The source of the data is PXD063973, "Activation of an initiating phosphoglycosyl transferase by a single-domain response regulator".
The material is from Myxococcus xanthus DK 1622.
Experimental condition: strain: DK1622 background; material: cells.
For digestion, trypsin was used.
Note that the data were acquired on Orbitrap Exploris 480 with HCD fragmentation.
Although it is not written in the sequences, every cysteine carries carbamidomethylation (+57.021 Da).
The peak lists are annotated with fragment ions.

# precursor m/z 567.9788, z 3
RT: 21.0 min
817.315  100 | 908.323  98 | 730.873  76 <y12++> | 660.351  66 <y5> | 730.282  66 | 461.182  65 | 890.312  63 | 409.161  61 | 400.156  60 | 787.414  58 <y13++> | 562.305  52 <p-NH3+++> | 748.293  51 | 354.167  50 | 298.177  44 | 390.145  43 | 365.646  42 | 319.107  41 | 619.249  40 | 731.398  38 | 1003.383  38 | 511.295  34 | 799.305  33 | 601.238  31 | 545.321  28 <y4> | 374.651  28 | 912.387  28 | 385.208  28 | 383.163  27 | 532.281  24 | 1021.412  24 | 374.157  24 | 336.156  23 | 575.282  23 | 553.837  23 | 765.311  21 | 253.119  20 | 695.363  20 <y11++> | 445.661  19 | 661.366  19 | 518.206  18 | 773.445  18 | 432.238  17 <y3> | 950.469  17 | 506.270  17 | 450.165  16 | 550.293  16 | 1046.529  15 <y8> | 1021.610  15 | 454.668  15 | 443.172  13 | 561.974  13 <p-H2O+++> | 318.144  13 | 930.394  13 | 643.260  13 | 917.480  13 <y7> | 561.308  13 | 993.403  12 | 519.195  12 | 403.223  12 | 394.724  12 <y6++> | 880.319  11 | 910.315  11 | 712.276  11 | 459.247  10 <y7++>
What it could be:
  KLATELEEKDIAWR: 99%
Modifications: none
Precursor mass error: +2.8 ppm
Matched intensity: 19%
Bond coverage: 9 of 13
Source protein: FHA domain/tetratricopeptide repeat protein (MXAN_2520, Q1D9D4)
Taxon: Myxococcus xanthus
Precursor neutral mass: 1700.915 Da
Stretches of unproven order: T4-L6, A12-R14